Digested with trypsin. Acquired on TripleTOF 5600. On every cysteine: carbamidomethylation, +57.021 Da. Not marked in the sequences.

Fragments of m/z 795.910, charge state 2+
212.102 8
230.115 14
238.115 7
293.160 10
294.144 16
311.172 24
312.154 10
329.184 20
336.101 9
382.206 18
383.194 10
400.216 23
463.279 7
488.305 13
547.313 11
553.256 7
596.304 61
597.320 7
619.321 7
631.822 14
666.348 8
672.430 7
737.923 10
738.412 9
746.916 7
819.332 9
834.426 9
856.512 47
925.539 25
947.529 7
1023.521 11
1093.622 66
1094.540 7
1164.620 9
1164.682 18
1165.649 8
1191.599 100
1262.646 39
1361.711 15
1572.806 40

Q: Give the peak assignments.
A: y4 at 488.305; y6 at 672.430; y8 at 856.512; y9 at 1023.521; y10 at 1094.540; y11 at 1191.599; y11^2 at 596.304; y12 at 1262.646; y12^2 at 631.822; y13 at 1361.711; b2 at 230.115; b3 at 329.184; b4 at 400.216; y9-H3PO4 at 925.539; y9-H3PO4^2 at 463.279; y11-H3PO4 at 1093.622; y11-H3PO4^2 at 547.313; y12-H3PO4 at 1164.682; b2-H2O at 212.102; b3-H2O at 311.172; b3-NH3 at 312.154; b4-H2O at 382.206; b4-NH3 at 383.194; prec-H3PO4^2 at 746.916; int PSALDL at 597.320

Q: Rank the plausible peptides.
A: QTVAPAS[+79.9663]PSALDLIK
Conf.: 99%
Could also be: none found